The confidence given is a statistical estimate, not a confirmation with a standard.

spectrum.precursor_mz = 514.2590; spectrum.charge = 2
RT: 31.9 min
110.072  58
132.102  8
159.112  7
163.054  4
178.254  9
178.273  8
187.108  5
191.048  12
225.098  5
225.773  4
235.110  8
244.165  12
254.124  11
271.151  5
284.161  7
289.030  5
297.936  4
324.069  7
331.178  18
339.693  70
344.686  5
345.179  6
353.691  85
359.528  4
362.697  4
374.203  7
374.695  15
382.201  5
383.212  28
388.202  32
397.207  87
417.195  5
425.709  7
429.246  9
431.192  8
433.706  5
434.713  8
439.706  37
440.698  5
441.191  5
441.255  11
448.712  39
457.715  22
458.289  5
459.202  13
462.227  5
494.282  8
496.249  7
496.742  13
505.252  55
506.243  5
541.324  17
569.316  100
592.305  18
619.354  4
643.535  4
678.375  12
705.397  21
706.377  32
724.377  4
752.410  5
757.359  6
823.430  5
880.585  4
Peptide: NRLGQHSCL
Confidence: almost certain
PTMs: none; Precursor mass error: +0.5 ppm; Intensity explained: 62%; Protein: Zinc finger protein 330 (ZNF330, Q9Y3S2); Residues: 179-187; Species: Homo sapiens; Residues the ladder does not order: N1-R2, L3-G4
Fragment ions: imm. H = 110.072, y1 = 132.102, int. SC-CO = 163.054, int. SC = 191.048, int. HS = 225.098, y2 = 235.110, b2-NH3 = 254.124, b2 = 271.151, b6-H2O++ = 344.686, b6-NH3++ = 345.179, b6++ = 353.691, b7-H2O++ = 388.202, b7++ = 397.207, b8-H2O++ = 439.706, y4-H2O = 441.191, b4 = 441.255, b8++ = 448.712, y4 = 459.202, precursor-H2O++ = 505.252, a5 = 541.324, b5 = 569.316, a6 = 678.375, b6 = 706.377, y7 = 757.359

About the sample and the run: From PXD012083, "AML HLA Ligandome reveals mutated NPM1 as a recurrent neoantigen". Source organism: Homo sapiens. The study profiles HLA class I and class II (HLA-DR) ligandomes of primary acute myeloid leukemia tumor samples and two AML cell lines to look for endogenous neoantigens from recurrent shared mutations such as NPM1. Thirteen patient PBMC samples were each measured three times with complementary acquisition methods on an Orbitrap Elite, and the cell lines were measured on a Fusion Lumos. Keep in mind that nobody digested this sample with a protease before measuring it. The data were collected using HCD fragmentation.